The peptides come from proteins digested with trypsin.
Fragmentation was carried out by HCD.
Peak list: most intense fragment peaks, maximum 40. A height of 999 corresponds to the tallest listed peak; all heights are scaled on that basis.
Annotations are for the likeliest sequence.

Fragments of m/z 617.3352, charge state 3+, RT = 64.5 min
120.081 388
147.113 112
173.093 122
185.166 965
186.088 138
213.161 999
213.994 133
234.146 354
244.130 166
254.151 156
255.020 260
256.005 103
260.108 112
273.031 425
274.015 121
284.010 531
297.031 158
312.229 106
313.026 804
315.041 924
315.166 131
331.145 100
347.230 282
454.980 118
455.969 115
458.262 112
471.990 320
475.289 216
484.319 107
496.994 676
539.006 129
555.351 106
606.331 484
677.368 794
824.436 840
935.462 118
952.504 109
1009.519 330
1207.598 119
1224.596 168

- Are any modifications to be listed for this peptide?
  None.

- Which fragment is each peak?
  {"y1": 147.11, "y2": 234.15, "y3": 347.23, "y4": 475.29, "y5": 606.33, "y6": 677.37, "y7": 824.44, "y8": 952.50, "y9": 1009.52, "b2": 213.16, "b3": 312.23, "b5": 484.32, "b6": 555.35, "y4-NH3": 458.26, "y8-NH3": 935.46, "a2": 185.17, "int. TA": 173.09, "int. GQ": 186.09, "int. TAA": 244.13, "int. MQ": 260.11, "int. TAAA": 315.17, "int. AMQ": 331.15, "imm F": 120.08}

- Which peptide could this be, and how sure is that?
  VLVTAAAGGTGQFAMQLSK
Chance of being right: 99%

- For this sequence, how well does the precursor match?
  Against the calculated m/z of 617.3329, the error is +3.8 ppm.

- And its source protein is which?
  Prostaglandin reductase 3 (PTGR3, Q8N4Q0), residues 176 to 194.

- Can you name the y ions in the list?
  y1, y2, y3, y4, y5, y6, y7, y8 and y9.

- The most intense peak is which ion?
  It is b2 at m/z 213.161: the first 2 residues (VL), charge 1+.